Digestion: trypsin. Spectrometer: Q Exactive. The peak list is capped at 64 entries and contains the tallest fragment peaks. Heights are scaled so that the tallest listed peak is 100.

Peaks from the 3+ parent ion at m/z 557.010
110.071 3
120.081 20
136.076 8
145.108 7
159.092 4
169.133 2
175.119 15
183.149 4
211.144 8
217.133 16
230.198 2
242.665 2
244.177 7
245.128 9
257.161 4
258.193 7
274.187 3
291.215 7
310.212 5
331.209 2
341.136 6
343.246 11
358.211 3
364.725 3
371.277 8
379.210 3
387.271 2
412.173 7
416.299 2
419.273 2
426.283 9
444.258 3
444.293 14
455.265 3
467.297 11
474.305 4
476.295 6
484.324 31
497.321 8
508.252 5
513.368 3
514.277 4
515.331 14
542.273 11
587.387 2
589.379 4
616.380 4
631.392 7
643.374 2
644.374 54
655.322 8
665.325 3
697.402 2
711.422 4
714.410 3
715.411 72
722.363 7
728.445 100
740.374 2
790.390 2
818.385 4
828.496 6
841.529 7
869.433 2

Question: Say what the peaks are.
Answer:
- y1 +R, 175.119
- y2 +V, 274.187
- y3 +L, 387.271
- y4 +P, 484.324
- y4^2+, 242.665
- y5 +F, 631.392
- y6 +P, 728.445
- y6^2+, 364.725
- y7 +I, 841.529
- b1 +(+144.10)-V, 244.177
- b2 +V, 343.246
- b3 +T, 444.293
- b4 +A, 515.331
- b5 +E, 644.374
- b6 +A, 715.411
- b7 +I, 828.496
- y2-NH3, 257.161
- y4-NH3, 467.297
- y6-NH3, 711.422
- b3-H2O, 426.283
- b4-H2O, 497.321
- b6-H2O, 697.402
- a3, 416.299
- a5, 616.380
- int(IP-CO), 183.149
- int(IP), 211.144
- int(PF-CO), 217.133
- int(PF), 245.128
- int(PLV), 310.212
- int(IPF), 358.211
- int(IPFP), 455.265
- imm(F), 120.081
- whole tag, 145.108

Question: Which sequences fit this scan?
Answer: (+144.10)-VVTAEAIIPFPLVR, very high, 99%